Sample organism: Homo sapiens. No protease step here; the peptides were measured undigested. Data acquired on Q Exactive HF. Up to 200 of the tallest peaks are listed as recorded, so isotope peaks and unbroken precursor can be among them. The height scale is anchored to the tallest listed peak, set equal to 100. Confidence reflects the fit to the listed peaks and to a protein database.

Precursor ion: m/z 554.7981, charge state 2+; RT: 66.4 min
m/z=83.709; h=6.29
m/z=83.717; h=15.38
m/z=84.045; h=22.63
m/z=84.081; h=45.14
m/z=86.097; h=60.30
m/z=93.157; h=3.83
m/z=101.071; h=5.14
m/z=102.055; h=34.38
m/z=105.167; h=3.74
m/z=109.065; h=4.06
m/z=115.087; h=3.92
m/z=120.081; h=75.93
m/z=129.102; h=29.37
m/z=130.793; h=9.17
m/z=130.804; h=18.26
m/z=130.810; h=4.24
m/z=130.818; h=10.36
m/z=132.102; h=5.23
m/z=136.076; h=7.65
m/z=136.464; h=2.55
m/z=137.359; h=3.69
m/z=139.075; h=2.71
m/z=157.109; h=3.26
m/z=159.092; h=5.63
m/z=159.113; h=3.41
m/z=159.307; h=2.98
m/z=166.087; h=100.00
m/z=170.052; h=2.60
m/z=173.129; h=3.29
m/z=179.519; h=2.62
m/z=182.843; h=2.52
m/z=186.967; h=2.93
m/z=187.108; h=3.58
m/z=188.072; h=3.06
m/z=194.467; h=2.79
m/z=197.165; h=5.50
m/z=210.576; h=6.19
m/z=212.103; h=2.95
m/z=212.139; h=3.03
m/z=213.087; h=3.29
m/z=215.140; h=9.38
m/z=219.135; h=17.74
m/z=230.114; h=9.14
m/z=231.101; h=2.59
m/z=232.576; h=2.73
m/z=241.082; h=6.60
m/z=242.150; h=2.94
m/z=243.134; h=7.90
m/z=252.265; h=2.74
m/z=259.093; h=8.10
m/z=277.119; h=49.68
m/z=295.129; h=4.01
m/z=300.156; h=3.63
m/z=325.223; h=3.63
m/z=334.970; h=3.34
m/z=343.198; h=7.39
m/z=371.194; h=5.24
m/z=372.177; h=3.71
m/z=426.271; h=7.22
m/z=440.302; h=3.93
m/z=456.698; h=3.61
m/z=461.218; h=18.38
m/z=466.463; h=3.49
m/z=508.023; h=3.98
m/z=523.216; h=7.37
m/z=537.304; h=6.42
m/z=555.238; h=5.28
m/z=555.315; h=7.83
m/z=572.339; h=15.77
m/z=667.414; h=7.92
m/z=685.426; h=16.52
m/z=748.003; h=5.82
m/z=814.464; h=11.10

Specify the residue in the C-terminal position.
F = phenylalanine.

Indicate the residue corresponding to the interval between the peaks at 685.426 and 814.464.
Taking the difference yields 129.038, in agreement with glutamate (E), residue mass 129.043.

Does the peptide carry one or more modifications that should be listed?
Negative.

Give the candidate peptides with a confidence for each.
  KTITQIEEF [99%]

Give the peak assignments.
* 84.045 = E-H2O immonium
* 84.081 = K-NH3 immonium
* 86.097 = L/I immonium
* 101.071 = Q immonium
* 102.055 = E immonium
* 120.081 = F immonium
* 166.087 = y1
* 212.103 = int TQ-H2O
* 212.139 = b2-H2O
* 215.140 = int TI
* 230.114 = int TQ
* 241.082 = int EE-H2O
* 242.150 = int QI
* 243.134 = int IE
* 259.093 = int EE
* 277.119 = y2-H2O
* 295.129 = y2
* 325.223 = b3-H2O
* 343.198 = int ITQ
* 371.194 = int QIE
* 372.177 = int IEE
* 426.271 = b4-H2O
* 572.339 = b5
* 667.414 = b6-H2O
* 685.426 = b6
* 814.464 = b7

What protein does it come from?
Polycomb protein SUZ12 (SUZ12, Q15022), residues 595 to 603.

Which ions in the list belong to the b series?
b5, b6 and b7.

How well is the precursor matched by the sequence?
With a calculated m/z of 554.7979, the error comes to +0.4 ppm.

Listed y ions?
y1 and y2.